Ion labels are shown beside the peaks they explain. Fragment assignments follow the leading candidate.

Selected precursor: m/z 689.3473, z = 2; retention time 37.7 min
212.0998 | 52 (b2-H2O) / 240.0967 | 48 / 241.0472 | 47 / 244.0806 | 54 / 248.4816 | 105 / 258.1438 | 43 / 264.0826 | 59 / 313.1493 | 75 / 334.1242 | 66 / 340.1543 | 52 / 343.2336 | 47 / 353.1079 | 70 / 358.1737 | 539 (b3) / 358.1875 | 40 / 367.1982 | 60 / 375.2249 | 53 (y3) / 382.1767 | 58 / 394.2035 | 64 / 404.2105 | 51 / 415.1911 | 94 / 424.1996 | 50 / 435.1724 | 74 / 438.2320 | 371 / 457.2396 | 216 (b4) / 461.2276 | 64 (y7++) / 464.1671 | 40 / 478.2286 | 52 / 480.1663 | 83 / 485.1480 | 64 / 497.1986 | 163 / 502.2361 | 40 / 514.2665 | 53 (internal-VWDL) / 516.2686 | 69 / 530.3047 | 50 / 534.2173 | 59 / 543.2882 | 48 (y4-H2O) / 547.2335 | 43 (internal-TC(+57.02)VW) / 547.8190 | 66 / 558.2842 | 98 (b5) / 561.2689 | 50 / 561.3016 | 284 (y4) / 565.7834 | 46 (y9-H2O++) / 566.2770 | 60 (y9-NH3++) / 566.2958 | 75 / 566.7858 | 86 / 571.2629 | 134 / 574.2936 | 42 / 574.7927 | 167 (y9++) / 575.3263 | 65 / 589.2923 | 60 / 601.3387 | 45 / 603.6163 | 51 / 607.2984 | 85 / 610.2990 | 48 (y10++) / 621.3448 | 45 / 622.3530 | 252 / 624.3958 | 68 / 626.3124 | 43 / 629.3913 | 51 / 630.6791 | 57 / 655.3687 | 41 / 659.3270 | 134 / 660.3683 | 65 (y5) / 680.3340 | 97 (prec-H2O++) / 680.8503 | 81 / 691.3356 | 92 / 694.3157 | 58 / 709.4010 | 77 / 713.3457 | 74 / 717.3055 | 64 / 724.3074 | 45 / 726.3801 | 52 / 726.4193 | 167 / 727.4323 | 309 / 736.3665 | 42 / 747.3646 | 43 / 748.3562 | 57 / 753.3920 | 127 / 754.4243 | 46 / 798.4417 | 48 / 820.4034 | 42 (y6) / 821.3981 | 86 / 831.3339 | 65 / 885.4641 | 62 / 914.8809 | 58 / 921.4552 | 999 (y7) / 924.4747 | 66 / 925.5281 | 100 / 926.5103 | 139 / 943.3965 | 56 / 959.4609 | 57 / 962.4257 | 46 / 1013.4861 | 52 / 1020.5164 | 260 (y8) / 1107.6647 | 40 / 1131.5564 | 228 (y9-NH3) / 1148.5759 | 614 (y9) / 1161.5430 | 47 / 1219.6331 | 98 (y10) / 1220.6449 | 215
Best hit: (+57.02)-TAQVTC(+57.02)VWDLK [highly likely]
Theoretical neutral mass: 1376.6758 Da
Bonds covered: 8 of 10
Protein match: D-xylonolactone lactonase (xylC, Q9A9Z1)
Location: 2-12
Organism: Caulobacter vibrioides
Observed mass: 1376.680 Da
Order taken from the database: D9-K11

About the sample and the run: The sample was obtained from Caulobacter vibrioides NA1000. Experimental condition: strain: NA1000; medium: PYE. The protein sample was treated with trypsin for digestion. Spectrometer: timsTOF Pro.